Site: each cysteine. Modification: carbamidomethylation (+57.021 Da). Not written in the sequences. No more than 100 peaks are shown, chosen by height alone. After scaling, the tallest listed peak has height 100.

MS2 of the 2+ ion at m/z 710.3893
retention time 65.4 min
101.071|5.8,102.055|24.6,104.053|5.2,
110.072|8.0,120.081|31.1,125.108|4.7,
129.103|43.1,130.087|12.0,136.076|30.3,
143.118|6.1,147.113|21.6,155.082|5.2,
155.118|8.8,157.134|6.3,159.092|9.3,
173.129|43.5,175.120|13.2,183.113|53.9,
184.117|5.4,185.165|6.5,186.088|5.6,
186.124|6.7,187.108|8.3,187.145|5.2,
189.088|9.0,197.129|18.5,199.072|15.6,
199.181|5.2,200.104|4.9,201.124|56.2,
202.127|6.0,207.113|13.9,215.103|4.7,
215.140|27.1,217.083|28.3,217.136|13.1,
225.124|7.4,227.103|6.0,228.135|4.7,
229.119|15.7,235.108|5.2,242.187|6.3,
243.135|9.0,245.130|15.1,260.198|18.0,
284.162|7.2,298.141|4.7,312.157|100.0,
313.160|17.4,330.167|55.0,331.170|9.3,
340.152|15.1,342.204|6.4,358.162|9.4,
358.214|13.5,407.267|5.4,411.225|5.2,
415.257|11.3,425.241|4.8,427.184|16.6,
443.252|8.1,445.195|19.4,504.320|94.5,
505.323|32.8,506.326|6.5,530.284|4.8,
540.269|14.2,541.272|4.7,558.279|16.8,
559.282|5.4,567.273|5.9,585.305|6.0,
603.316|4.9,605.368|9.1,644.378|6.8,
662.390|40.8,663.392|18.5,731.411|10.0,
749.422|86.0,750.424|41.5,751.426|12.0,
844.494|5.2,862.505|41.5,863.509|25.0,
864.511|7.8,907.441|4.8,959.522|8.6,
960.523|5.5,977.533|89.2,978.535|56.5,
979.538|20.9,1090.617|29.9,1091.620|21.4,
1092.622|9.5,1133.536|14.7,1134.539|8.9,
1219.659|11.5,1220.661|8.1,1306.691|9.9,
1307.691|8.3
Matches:
1. LSEIDLSGTPFLK (prob. 99%)
Modified residues: none; Calculated mass: 1418.7657 Da; Precursor mass error: -1.2 ppm; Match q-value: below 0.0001; Neutral mass: 1418.764 Da
What each peak is:
147.113: y1
260.198: y2
407.267: y3
504.320: y4
605.368: y5
662.390: y6
749.422: y7
862.505: y8
977.533: y9
1090.617: y10
1219.659: y11
1306.691: y12
201.124: b2
330.167: b3
443.252: b4
558.279: b5
129.103: y1-H2O
130.087: y1-NH3
242.187: y2-H2O
644.378: y6-H2O
731.411: y7-H2O
844.494: y8-H2O
959.522: y9-H2O
183.113: b2-H2O
312.157: b3-H2O
425.241: b4-H2O
540.269: b5-H2O
173.129: a2
415.257: a4
530.284: a5
189.088: int SE-CO
199.072: int SE-H2O
215.140: int EI-CO
217.083: int SE
217.136: int PF-CO
225.124: int EI-H2O
229.119: int ID
243.135: int EI
245.130: int PF
340.152: int EID-H2O
342.204: int IDL
358.162: int EID
358.214: int PFL
445.195: int SEID
102.055: immonium E
120.081: immonium F
184.117: b2-H2O isotope
202.127: b2 isotope
313.160: b3-H2O isotope
331.170: b3 isotope
505.323: y4 isotope
506.326: y4 2nd isotope
541.272: b5-H2O isotope
559.282: b5 isotope
663.392: y6 isotope
750.424: y7 isotope
751.426: y7 2nd isotope
863.509: y8 isotope
864.511: y8 2nd isotope
960.523: y9-H2O isotope
978.535: y9 isotope
979.538: y9 2nd isotope
1091.620: y10 isotope
1092.622: y10 2nd isotope
1220.661: y11 isotope
1307.691: y12 isotope

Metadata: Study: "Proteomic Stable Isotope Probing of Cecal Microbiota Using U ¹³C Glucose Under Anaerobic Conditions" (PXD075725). Sample conditions: organism: mouse cecal microbiota; treatment: 100% U-13C glucose labelling; medium: deoxygenated M9 medium with 0.3 g/L sodium thioglycolate; setting: anaerobic incubation. The digest was prepared with trypsin. Recorded with HCD fragmentation (instrument: Orbitrap Fusion Lumos).